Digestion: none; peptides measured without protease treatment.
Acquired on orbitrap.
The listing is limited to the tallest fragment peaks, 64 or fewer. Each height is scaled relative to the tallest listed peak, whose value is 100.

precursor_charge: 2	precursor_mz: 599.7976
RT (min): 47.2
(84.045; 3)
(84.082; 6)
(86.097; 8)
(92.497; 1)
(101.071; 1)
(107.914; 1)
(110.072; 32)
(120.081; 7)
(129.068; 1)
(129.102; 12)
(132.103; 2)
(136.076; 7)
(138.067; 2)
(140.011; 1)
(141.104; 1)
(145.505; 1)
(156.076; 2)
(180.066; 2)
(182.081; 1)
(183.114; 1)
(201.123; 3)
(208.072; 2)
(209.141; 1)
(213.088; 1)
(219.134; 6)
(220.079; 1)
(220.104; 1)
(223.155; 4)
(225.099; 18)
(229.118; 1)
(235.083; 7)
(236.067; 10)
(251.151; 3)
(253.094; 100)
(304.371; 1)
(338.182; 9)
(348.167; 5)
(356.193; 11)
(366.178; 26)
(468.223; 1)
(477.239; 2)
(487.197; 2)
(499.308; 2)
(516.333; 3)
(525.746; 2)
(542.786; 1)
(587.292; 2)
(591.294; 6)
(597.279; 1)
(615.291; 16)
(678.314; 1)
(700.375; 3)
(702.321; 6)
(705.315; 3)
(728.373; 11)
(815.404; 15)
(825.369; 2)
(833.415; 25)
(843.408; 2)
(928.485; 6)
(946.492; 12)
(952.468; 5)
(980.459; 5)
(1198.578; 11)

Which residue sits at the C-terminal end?
Leucine or isoleucine (L/I)

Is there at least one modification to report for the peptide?
Nope.

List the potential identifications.
DHIKDSFHSL
Match probability: 99%
Could also be: n/a

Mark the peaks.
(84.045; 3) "none"
(84.082; 6) "immonium K-NH3"
(86.097; 8) "immonium L/I"
(92.497; 1) "none"
(101.071; 1) "none"
(107.914; 1) "none"
(110.072; 32) "immonium H"
(120.081; 7) "immonium F"
(129.068; 1) "none"
(129.102; 12) "none"
(132.103; 2) "y1"
(136.076; 7) "none"
(138.067; 2) "none"
(140.011; 1) "none"
(141.104; 1) "none"
(145.505; 1) "none"
(156.076; 2) "none"
(180.066; 2) "none"
(182.081; 1) "none"
(183.114; 1) "none"
(201.123; 3) "y2-H2O"
(208.072; 2) "none"
(209.141; 1) "none"
(213.088; 1) "none"
(219.134; 6) "y2"
(220.079; 1) "none"
(220.104; 1) "none"
(223.155; 4) "HI-CO internal"
(225.099; 18) "a2"
(229.118; 1) "none"
(235.083; 7) "b2-H2O"
(236.067; 10) "none"
(251.151; 3) "HI internal"
(253.094; 100) "b2"
(304.371; 1) "none"
(338.182; 9) "a3"
(348.167; 5) "b3-H2O"
(356.193; 11) "y3"
(366.178; 26) "b3"
(468.223; 1) "none"
(477.239; 2) "none"
(487.197; 2) "DSFH internal"
(499.308; 2) "none"
(516.333; 3) "none"
(525.746; 2) "none"
(542.786; 1) "none"
(587.292; 2) "none"
(591.294; 6) "none"
(597.279; 1) "none"
(615.291; 16) "none"
(678.314; 1) "b6-H2O"
(700.375; 3) "none"
(702.321; 6) "none"
(705.315; 3) "y6"
(728.373; 11) "none"
(815.404; 15) "y7-H2O"
(825.369; 2) "none"
(833.415; 25) "y7"
(843.408; 2) "b7"
(928.485; 6) "y8-H2O"
(946.492; 12) "y8"
(952.468; 5) "a8"
(980.459; 5) "b8"
(1198.578; 11) "none"

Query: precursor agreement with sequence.
Calculated m/z 599.7962 implies an error of +2.3 ppm.

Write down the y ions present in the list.
y1, y2, y3, y6, y7 and y8.

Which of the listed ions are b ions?
b2, b3, b7 and b8.